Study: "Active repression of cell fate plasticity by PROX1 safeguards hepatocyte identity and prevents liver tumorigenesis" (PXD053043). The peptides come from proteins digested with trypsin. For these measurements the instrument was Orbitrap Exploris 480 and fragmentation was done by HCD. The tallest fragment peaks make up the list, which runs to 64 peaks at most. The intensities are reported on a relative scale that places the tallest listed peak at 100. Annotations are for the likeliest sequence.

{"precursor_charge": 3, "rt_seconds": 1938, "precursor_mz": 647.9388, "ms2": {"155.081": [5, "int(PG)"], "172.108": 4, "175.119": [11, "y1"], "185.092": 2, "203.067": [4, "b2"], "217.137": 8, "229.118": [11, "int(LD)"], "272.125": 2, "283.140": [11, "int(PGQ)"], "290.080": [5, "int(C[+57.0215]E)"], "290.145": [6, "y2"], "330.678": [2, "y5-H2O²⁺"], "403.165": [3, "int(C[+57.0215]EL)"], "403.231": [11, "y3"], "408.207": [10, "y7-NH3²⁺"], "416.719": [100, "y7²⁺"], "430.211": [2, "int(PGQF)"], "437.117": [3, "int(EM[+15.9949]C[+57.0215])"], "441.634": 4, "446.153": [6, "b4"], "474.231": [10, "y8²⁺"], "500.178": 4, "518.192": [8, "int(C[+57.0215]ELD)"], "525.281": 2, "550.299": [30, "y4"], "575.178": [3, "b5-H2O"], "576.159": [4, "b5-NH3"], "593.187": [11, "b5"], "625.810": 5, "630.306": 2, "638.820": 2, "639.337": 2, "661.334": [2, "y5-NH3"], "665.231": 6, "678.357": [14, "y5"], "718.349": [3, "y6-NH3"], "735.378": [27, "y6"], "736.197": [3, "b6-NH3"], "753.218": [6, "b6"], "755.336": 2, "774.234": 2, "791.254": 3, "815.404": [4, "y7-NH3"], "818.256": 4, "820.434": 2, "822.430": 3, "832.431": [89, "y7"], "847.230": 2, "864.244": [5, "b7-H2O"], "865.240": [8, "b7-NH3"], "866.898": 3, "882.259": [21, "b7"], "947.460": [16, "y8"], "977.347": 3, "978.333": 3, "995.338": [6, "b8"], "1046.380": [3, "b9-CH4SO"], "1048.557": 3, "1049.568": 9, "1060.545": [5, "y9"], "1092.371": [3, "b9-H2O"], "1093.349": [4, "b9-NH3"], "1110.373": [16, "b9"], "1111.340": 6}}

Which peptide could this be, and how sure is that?
#1 SDNEM[+15.9949]C[+57.0215]ELDPGQFIDR, 99%